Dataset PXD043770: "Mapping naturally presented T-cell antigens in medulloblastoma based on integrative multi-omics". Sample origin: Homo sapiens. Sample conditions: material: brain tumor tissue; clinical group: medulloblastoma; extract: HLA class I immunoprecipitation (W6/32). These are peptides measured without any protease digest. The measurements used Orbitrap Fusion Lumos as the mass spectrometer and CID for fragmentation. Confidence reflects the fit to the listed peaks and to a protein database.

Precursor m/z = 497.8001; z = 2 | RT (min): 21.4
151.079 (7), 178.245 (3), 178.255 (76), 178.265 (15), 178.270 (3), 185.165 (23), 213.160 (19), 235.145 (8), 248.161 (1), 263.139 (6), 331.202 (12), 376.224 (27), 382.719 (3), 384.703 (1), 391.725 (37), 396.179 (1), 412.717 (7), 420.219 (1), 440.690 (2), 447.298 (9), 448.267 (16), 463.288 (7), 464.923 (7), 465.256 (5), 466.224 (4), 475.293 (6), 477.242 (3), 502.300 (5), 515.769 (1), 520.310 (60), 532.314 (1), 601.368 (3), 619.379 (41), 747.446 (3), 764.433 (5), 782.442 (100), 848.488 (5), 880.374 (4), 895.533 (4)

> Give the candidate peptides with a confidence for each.
VLYVGSKTK, almost certain

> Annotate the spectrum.
a2 = 185.165, b2 = 213.160, internal YV-28 = 235.145, y2 = 248.161, internal YV = 263.139, b3 = 376.224, y7-18(2+) = 382.719, y7(2+) = 391.725, a4 = 447.298, y8(2+) = 448.267, y4 = 463.288, b4 = 475.293, y5-18 = 502.300, y5 = 520.310, b5 = 532.314, y6-18 = 601.368, y6 = 619.379, b7 = 747.446, y7-18 = 764.433, y7 = 782.442, b8 = 848.488, y8 = 895.533

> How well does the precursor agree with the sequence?
Using the theoretical m/z of 497.8002, one obtains an error of -0.2 ppm.